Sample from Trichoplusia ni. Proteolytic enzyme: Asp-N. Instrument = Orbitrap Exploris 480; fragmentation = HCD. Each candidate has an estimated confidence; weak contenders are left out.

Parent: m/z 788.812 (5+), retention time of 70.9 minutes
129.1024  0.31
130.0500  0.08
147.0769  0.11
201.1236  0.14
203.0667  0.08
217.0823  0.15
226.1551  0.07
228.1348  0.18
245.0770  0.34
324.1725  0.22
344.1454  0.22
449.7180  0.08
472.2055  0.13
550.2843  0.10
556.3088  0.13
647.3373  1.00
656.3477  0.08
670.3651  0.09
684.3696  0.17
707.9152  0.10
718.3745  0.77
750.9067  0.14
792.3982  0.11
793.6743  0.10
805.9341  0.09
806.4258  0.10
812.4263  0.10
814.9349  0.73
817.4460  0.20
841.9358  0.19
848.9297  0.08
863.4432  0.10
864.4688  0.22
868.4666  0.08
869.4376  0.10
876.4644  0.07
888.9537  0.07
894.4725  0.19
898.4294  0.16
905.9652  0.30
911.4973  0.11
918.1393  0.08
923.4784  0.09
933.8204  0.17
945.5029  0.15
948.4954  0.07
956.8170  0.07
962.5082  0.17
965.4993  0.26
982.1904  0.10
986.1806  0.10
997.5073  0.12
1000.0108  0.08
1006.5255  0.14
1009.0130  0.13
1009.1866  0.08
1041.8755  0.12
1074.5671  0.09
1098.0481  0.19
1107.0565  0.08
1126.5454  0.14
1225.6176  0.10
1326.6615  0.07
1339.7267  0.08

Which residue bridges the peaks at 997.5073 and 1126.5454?
A difference of 129.0381 is observed; it matches glutamate (E), residue mass 129.0426.

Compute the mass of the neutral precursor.
Applying (m/z − 1.00728) × 5 yields 3939.024 Da.

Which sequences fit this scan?
DEVQPKNSVEVTKEVQLSN[Deamidated]SVGAAKEVQQVAPTNTSK
Certainty: 85%
Other contenders: DEVQPKNSVEVTKEVQLSNSVGAAKEVQQVAPTNTSK selected as M+1 (10%)
A deamidated peptide is hard to tell from a heavier isotope of the unmodified one.

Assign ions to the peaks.
550.2843 -> y5, 647.3373 -> y6, 324.1725 -> y6 2+, 718.3745 -> y7, 817.4460 -> y8, 945.5029 -> y9, 750.9067 -> y14 2+, 814.9349 -> y16 2+, 864.4688 -> y17 2+, 965.4993 -> y19 2+, 1009.0130 -> y20 2+, 245.0770 -> b2, 344.1454 -> b3, 472.2055 -> b4, 898.4294 -> b8, 449.7180 -> b8 2+, 997.5073 -> b9, 1126.5454 -> b10, 1225.6176 -> b11, 1326.6615 -> b12, 792.3982 -> b14 2+, 841.9358 -> b15 2+, 905.9652 -> b16 2+, 962.5082 -> b17 2+, 1107.0565 -> b20 2+, 923.4784 -> b26 3+, 1041.8755 -> b29 3+, 129.1024 -> y1-H2O, 805.9341 -> y16-H2O 2+, 806.4258 -> y16-NH3 2+, 1000.0108 -> y20-H2O 2+, 1098.0481 -> b20-H2O 2+, 217.0823 -> a2, 201.1236 -> int VT, 203.0667 -> int SN[Deamidated], 226.1551 -> int PK, 228.1348 -> int VQ

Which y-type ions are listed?
y5, y6, y7, y8, y9, y14, y16, y17, y19 and y20.

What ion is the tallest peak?
Ion y6 is the peak at m/z 647.3373: the last 6 residues (PTNTSK), charge 1+.

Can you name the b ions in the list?
b2, b3, b4, b8, b9, b10, b11, b12, b14, b15, b16, b17, b20, b26 and b29.